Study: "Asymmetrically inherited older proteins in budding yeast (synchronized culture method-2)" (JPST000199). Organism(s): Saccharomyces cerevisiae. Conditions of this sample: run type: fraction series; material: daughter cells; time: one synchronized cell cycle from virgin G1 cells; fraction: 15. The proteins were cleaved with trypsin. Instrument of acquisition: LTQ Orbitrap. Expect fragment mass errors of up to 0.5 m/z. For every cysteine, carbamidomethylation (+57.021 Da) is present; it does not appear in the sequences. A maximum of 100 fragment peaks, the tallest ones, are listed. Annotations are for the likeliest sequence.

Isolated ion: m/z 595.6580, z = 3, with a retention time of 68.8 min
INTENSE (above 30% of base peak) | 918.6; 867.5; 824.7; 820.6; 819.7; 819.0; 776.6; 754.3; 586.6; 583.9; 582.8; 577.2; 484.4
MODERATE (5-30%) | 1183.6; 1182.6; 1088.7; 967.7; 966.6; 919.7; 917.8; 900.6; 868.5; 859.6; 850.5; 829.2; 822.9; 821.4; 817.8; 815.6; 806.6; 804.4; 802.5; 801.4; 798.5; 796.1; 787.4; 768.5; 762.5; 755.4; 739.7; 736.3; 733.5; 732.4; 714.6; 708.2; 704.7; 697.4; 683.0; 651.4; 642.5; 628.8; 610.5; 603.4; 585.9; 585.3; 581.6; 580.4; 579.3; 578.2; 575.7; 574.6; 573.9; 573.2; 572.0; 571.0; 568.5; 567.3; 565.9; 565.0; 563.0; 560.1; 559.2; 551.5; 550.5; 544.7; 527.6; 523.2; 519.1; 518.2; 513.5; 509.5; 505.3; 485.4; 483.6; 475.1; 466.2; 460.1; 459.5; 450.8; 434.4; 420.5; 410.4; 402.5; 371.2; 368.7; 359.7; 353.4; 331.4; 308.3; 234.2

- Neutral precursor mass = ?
  1783.952 Da, calculated as (m/z − 1.00728) × 3.

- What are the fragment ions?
  754.3  b8
819.7  y7
867.5  b9
918.6  y8
820.6  y7+i
582.8  b12-H2O(2+)
824.7  y16(2+)
755.4  b8+i
460.1  y8(2+)
732.4  y6
868.5  b9+i
368.7  b8-H2O(2+)
796.1  y15(2+)
966.6  b10
523.2  b5
697.4  b7
410.4  y7(2+)
739.7  y14(2+)
434.4  b9(2+)
919.7  y8+i
801.4  y7-H2O
483.6  b10(2+)
527.6  b11(2+)
967.7  b10+i
1182.6  b12
505.3  b5-H2O
603.4  y5
308.3  b3
733.5  y6+i
1088.7  y10

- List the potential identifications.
    HGINTSSGIVSELIHSK[Label:13C(6)] [99%]

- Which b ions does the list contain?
  b3, b5, b7, b8, b9, b10, b11 and b12.